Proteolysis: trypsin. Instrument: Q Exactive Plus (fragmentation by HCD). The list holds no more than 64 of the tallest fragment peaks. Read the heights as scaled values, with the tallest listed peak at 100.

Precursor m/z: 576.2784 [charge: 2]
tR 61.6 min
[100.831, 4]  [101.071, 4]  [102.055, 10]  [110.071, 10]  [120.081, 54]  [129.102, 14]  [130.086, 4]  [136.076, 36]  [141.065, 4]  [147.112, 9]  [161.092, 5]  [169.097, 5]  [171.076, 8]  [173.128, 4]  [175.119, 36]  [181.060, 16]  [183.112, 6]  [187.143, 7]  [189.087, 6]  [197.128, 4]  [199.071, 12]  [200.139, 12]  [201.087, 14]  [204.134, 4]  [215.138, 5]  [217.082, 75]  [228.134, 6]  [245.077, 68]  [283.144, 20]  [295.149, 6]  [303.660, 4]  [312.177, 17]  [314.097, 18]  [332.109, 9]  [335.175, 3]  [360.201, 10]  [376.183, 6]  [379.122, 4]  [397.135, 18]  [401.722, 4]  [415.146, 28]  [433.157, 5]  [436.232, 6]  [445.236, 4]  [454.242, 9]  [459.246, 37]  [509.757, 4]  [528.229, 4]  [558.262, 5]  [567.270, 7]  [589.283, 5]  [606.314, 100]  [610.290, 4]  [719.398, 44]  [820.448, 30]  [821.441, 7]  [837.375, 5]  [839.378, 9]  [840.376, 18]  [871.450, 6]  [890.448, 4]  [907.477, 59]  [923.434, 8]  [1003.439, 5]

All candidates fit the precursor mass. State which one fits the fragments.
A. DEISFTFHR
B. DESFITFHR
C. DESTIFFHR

(C)

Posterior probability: 0.99
Peaks accounted for: 102.06 is imm E; 110.07 is imm H; 120.08 is imm F; 161.09 is int(ST-CO); 171.08 is int(ST-H2O); 175.12 is y1; 187.14 is int(TI-CO); 189.09 is int(ST); 197.13 is int(TI-H2O); 215.14 is int(TI); 217.08 is a2; 245.08 is b2; 295.15 is y2-NH3; 303.66 is y4++; 312.18 is y2; 314.10 is b3-H2O; 332.11 is b3; 360.20 is y5++; 401.72 is y6-H2O++; 415.15 is b4-H2O; 433.16 is b4; 445.24 is y7-H2O++; 454.24 is y7++; 459.25 is y3; 509.76 is y8-H2O++; 528.23 is b5-H2O; 567.27 is parent-H2O++; 589.28 is y4-NH3; 606.31 is y4; 719.40 is y5; 820.45 is y6; 840.38 is b7; 890.45 is y7-NH3; 907.48 is y7